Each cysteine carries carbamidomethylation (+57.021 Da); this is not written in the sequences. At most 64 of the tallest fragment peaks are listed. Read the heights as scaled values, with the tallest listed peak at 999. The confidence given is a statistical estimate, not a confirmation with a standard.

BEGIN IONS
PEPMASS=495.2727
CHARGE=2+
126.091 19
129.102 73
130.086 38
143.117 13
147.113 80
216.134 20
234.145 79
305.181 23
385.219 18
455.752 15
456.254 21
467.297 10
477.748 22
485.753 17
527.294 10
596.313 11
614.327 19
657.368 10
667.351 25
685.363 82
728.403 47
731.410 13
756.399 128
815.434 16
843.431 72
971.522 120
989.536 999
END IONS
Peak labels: y1-H2O at 129.102 | y1-NH3 at 130.086 | y1 at 147.113 | y2-H2O at 216.134 | y2 at 234.145 | y3 at 305.181 | b3 at 385.219 | b4 at 456.254 | b5 at 527.294 | b6-H2O at 596.313 | b6 at 614.327 | a7 at 657.368 | b7-H2O at 667.351 | b7 at 685.363 | a8 at 728.403 | b8 at 756.399 | a9 at 815.434 | b9 at 843.431 | p at 989.536
Sequence: RIDAASAASK
How sure: near certain, 99%
Chemical formula: C40H72N14O15
Monoisotopic mass: 988.5302 Da
Error: +0.7 ppm
Share of listed intensity explained: 89%
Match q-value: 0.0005
Order not shown by the fragments: R1-D3

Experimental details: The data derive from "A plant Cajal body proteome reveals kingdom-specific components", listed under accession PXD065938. Sample: Nicotiana benthamiana. Sample conditions: material: leaf nuclear fractions and isolated Cajal bodies; extract: fluorescence-activated sorted nuclei and particles, crosslink reversed; method: label-free, Orbitrap Exploris 480, top20 HCD; pooled peak list. The protease used was trypsin. Charge deconvolution was applied to those fragments whose charge was readable.